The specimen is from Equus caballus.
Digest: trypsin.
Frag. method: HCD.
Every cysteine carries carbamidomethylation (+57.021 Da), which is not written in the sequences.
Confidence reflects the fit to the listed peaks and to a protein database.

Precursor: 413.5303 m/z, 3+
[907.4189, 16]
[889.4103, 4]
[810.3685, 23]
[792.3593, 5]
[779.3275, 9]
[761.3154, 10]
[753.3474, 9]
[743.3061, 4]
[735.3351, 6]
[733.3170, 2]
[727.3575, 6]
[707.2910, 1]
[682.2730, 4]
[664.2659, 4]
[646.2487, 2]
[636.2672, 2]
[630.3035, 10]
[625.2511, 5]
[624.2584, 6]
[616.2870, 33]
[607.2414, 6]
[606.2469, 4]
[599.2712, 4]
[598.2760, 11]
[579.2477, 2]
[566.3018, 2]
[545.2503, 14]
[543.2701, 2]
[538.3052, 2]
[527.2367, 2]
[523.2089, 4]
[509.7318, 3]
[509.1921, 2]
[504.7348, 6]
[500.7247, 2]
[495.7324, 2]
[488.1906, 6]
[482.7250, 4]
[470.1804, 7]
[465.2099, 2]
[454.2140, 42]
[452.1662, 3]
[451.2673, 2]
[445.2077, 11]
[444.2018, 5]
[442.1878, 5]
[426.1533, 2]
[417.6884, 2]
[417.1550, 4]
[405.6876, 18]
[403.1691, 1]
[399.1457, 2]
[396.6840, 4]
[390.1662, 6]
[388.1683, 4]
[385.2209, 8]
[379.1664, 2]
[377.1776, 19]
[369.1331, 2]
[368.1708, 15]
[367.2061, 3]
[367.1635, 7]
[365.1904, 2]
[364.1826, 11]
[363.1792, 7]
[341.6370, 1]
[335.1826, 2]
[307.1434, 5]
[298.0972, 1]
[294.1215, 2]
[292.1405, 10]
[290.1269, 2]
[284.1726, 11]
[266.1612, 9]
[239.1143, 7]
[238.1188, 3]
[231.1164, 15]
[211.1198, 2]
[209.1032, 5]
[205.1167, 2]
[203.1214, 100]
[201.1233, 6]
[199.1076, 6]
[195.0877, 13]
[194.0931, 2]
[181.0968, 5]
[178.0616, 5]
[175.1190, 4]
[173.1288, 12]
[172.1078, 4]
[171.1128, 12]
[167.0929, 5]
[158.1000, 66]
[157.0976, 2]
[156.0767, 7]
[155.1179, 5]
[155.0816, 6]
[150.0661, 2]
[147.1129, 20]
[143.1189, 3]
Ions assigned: 147.11: y1 +K | 284.17: y2 +H | 385.22: y3 +T | 545.25: y4 +C | 616.29: y5 +A | 753.35: y6 +H | 377.18: y6(2+) | 810.37: y7 +G | 405.69: y7(2+) | 907.42: y8 +P | 454.21: y8(2+) | 504.73: y9(2+) +T | 231.12: b2 +MV | 266.16: y2-H2O | 367.21: y3-H2O | 527.24: y4-H2O | 598.28: y5-H2O | 735.34: y6-H2O | 368.17: y6-H2O(2+) | 792.36: y7-H2O | 396.68: y7-H2O(2+) | 889.41: y8-H2O | 445.21: y8-H2O(2+) | 495.73: y9-H2O(2+) | 203.12: a2 | 155.08: int PG | 167.09: int GH-CO | 171.11: int TP-CO | 173.13: int VT-CO | 181.10: int TP-H2O | 195.09: int GH | 199.11: int TP | 201.12: int VT | 209.10: int HA | 211.12: int TH-CO | 239.11: int TH | 292.14: int PGH | 363.18: int PGHA | 369.13: int HAC | 399.15: int CTH | 426.15: int GHAC | 470.18: int HACT | 523.21: int PGHAC | 624.26: int PGHACT
Plausible peptides: {"MVTPGHACTHK": "high"}
PTMs: only the fixed ones
Monoisotopic mass: 1237.5696 Da
Precursor error: -0.4 ppm
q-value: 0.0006
Protein: Fructose-bisphosphate aldolase (ALDOA, A0A3Q2L254)
Location: 277-287
Neutral mass: 1237.569 Da
Specificity: one end was not made by the enzyme
Stretches of unproven order: M1-V2